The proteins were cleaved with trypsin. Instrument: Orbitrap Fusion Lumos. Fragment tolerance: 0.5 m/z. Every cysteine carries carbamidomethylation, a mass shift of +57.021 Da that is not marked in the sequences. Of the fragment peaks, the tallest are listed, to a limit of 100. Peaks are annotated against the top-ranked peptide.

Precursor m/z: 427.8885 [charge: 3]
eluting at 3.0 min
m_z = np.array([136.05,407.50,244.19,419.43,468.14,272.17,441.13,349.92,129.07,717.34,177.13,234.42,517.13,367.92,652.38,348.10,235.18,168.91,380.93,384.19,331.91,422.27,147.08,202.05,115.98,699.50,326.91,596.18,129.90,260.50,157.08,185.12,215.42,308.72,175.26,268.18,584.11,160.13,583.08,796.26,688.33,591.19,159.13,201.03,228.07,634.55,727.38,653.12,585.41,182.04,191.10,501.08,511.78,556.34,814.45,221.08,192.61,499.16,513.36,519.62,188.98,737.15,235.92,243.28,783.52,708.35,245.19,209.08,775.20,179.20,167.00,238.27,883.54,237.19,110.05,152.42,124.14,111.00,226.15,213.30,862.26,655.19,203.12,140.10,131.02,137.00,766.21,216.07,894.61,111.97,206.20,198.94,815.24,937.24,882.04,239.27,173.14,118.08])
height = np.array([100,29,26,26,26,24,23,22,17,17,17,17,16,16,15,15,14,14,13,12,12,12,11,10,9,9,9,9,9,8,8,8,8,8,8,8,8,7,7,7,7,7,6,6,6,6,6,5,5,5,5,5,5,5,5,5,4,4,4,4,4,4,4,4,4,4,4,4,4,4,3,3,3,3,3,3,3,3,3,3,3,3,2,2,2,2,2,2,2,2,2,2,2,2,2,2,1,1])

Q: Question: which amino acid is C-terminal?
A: Lysine, i.e. K.

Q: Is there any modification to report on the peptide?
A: No.

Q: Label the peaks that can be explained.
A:
147.08	y1 +K
517.13	y5
717.34	y7 +SI
814.45	y8 +P
407.50	y8++
468.14	b4
652.38	b6 +PS
326.91	b6++
441.13	b8++ +ID
384.19	y4-H2O
216.07	a2
129.07	a1 or y1-H2O
244.19	y2 or b2
110.05	imm(H)

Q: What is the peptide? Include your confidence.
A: RSHSPSIDGTPK [almost certain, 99%]

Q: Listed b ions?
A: b4, b6 and b8.

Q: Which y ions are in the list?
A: y1, y5, y7 and y8.

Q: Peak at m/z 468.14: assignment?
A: The peak at m/z 468.14 belongs to b4, i.e. the first 4 residues (RSHS), charge 1+.